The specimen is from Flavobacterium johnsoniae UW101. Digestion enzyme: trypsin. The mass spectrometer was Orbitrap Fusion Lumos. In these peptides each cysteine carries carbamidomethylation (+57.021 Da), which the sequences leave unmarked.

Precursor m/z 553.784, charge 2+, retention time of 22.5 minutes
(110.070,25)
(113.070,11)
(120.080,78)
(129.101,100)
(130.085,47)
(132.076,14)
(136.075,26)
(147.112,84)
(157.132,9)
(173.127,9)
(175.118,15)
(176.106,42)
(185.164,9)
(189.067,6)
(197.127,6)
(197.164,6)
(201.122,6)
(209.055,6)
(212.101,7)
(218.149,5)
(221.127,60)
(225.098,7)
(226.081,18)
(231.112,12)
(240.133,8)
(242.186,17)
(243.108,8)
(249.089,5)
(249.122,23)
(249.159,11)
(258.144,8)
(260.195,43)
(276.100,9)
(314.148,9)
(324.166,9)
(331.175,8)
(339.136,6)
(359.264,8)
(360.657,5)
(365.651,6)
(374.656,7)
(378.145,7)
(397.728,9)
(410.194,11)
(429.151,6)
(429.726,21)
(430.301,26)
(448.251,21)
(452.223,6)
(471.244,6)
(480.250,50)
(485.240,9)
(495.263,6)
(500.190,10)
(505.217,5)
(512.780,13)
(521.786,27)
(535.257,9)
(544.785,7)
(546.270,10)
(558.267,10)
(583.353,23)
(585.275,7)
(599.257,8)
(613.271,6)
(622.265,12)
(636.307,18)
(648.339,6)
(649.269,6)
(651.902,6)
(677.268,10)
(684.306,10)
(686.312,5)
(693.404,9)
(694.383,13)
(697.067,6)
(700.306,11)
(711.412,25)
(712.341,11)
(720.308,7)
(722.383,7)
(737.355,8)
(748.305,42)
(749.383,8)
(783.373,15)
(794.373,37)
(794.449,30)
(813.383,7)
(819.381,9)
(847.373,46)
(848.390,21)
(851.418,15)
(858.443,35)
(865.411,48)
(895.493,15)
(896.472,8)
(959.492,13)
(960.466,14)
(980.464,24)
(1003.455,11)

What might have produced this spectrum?
FTM[Oxidation]QH[Oxidation]AVIK
ID confidence: high

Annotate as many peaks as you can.
imm. H = 110.070; imm. F = 120.080; y1-H2O = 129.101; y1-NH3 = 130.085; y1 = 147.112; a2 = 221.127; internal H[Oxidation]A = 225.098; b2-H2O = 231.112; y2-H2O = 242.186; internal TM[Oxidation] = 249.089; b2 = 249.122; y2 = 260.195; internal M[Oxidation]Q = 276.100; internal H[Oxidation]AV = 324.166; b5 2+ = 339.136; y3 = 359.264; b6-H2O 2+ = 365.651; b6 2+ = 374.656; b3-H2O = 378.145; y7-CH4SO 2+ = 397.728; internal M[Oxidation]QH[Oxidation] = 429.151; y7 2+ = 429.726; y4 = 430.301; y8-CH4SO 2+ = 448.251; internal QH[Oxidation]AV = 452.223; y8-H2O 2+ = 471.244; y8 2+ = 480.250; internal M[Oxidation]QH[Oxidation]A = 500.190; precursor-CH4SO 2+ = 521.786; y5 = 583.353; b5-CH4SO = 613.271; a5 = 649.269; b5 = 677.268; b6-CH4SO = 684.306; y6-NH3 = 694.383; y6 = 711.412; a6 = 720.308; b6 = 748.305; b7-CH4SO = 783.373; y7-CH4SO = 794.449; a7 = 819.381; b7 = 847.373; y7 = 858.443; y8-CH4SO = 895.493; y8 = 959.492